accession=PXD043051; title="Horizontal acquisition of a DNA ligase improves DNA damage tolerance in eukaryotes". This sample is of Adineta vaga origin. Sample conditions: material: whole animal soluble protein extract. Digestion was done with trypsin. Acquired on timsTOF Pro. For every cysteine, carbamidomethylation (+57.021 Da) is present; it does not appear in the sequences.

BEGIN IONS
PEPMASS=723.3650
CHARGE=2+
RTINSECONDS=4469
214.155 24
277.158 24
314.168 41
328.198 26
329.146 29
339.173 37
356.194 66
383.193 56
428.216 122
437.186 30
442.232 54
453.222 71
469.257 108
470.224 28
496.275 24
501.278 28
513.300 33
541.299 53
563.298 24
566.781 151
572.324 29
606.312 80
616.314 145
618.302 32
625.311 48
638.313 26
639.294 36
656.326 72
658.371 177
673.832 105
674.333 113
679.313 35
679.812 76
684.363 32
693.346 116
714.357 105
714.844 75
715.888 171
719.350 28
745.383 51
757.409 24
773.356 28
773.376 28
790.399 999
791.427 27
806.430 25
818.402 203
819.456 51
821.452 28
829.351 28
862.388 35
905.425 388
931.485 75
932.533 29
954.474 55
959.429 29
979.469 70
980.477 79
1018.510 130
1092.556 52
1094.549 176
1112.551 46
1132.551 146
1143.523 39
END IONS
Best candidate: VDVNLDPSHFFR (near certain)
Precursor error: +3.8 ppm | Matched intensity: 60% | Bond coverage: 9 of 11 | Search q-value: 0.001
Fragment assignments: 790.399 is y6; 905.425 is y7; 566.781 is y9++; 1132.551 is y9; 616.314 is y10++; 1018.510 is y8; 428.216 is b4; 693.346 is y5; 674.333 is y11++ isotope; 469.257 is y3; 714.357 is precursor-H2O++; 673.832 is y11++; 606.312 is y4; 714.844 is precursor-NH3++; 656.326 is b6; 453.222 is y7++; 442.232 is int(DVNL); 541.299 is b5; 314.168 is b3; 639.294 is b6-NH3; 513.300 is a5; 329.146 is int(DVN); 773.376 is y6-NH3; 638.313 is b6-H2O